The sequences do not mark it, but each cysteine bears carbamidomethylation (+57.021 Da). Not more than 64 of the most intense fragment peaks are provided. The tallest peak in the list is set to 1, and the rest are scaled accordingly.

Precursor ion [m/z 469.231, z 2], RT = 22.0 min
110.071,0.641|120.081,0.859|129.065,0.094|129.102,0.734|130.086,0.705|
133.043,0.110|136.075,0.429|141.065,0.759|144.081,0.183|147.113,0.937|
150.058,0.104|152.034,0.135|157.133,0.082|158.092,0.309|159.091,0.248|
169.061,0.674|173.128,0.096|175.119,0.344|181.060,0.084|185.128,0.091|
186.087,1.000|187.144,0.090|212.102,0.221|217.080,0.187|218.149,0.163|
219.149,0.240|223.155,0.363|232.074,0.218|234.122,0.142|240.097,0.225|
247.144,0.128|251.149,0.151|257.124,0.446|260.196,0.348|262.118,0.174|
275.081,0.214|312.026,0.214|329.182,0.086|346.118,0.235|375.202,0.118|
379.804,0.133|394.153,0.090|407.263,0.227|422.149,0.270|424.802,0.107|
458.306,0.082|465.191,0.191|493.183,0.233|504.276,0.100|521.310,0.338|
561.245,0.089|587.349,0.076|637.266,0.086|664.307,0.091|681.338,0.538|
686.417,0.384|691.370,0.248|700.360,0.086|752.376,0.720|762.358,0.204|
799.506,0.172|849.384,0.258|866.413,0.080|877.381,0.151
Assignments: 147.113 is y1 | 260.196 is y2 | 407.263 is y3 | 521.310 is y4 | 681.338 is y5 | 752.376 is y6 | 866.413 is y7 | 186.087 is b2 | 257.124 is b3 | 129.102 is y1-H2O | 130.086 is y1-NH3 | 504.276 is y4-NH3 | 664.307 is y5-NH3 | 849.384 is y7-NH3 | 169.061 is b2-NH3 | 240.097 is b3-NH3 | 158.092 is a2 | 232.074 is AC internal | 234.122 is NF-CO internal | 262.118 is NF internal | 275.081 is CN internal | 346.118 is NAC internal | 375.202 is NFL internal | 422.149 is CNF internal | 493.183 is ACNF internal | 120.081 is immonium F | 133.043 is immonium C(cam)
Match: ANACNFLK (confident, 99%)
Modified residues: only the fixed ones | Intensity explained: 59% | Bonds covered: 7 of 7 | Residues the ladder does not order: none

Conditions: Proteins were digested with trypsin. Which instrument and fragmentation? Q Exactive and HCD.